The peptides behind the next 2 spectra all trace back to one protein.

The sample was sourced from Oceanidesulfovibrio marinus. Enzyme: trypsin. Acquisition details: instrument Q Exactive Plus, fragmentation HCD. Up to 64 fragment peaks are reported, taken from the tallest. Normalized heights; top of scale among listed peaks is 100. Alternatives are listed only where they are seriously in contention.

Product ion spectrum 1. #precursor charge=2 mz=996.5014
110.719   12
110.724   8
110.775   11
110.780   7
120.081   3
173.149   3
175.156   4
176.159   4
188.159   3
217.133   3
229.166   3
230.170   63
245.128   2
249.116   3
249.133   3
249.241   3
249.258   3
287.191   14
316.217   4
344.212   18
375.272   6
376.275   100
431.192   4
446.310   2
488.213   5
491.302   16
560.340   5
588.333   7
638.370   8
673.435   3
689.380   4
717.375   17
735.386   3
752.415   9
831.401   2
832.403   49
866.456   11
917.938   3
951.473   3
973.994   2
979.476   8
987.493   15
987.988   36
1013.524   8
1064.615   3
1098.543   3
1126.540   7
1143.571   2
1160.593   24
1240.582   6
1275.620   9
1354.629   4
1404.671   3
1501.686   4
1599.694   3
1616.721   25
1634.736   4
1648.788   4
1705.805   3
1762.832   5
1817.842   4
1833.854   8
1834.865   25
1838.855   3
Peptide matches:
* (tmt)-GGPFEDFFNNFDK(tmt) - near certain, 99%
Explained peaks:
* 120.081 = imm F
* 217.133 = PF-CO internal
* 230.170 = tag ion
* 245.128 = PF internal
* 287.191 = b1
* 316.217 = a2
* 344.212 = b2
* 376.275 = y1
* 431.192 = GPFE internal
* 491.302 = y2
* 560.340 = a4
* 588.333 = b4
* 638.370 = y3
* 689.380 = a5
* 717.375 = b5
* 735.386 = y4-NH3
* 752.415 = y4
* 832.403 = b6
* 866.456 = y5
* 951.473 = a7
* 979.476 = b7
* 987.493 = parent-H2O^2
* 987.988 = parent-NH3^2
* 1013.524 = y6
* 1098.543 = a8
* 1126.540 = b8
* 1143.571 = y7-NH3
* 1160.593 = y7
* 1240.582 = b9
* 1275.620 = y8
* 1354.629 = b10
* 1404.671 = y9
* 1501.686 = b11
* 1599.694 = b12-NH3
* 1616.721 = b12
* 1648.788 = y11
* 1705.805 = y12

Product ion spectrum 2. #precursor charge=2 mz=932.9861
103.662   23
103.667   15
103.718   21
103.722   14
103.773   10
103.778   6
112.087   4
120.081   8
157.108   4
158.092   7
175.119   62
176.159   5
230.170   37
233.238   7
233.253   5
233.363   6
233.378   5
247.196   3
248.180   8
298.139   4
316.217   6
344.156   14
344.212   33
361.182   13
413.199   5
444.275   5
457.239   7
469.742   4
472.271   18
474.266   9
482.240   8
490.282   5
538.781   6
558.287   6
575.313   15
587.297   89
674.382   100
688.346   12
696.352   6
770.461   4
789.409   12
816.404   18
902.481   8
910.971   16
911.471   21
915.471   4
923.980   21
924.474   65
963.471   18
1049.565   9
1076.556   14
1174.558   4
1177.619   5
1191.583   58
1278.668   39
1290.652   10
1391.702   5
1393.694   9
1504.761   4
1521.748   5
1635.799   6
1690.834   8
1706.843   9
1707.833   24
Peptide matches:
* (tmt)-NQDTQFIDVTLGER - near certain, 99%
Explained peaks:
* 112.087 = imm R-NH3
* 120.081 = imm F
* 157.108 = y1-H2O
* 158.092 = y1-NH3
* 175.119 = y1
* 230.170 = tag ion
* 316.217 = a1
* 344.156 = y3-NH3
* 344.212 = b1
* 361.182 = y3
* 444.275 = a2
* 457.239 = y4-NH3
* 472.271 = b2
* 474.266 = y4
* 558.287 = y5-NH3
* 575.313 = y5
* 587.297 = b3
* 674.382 = y6
* 688.346 = b4
* 789.409 = y7
* 816.404 = b5
* 923.980 = parent-H2O^2
* 924.474 = parent-NH3^2
* 963.471 = b6
* 1049.565 = y9
* 1076.556 = b7
* 1174.558 = b8-NH3
* 1177.619 = y10
* 1191.583 = b8
* 1278.668 = y11
* 1290.652 = b9
* 1391.702 = b10
* 1393.694 = y12
* 1521.748 = y13
* 1690.834 = b13

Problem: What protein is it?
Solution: Probable periplasmic serine endoprotease DegP-like (DQK91_11640, A0A6P1ZI47).

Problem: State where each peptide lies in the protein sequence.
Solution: GGPFEDFFNNFDK (72-84), NQDTQFIDVTLGER (348-361).

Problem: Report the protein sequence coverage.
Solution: Coverage: 27 of 476 residues, 6%.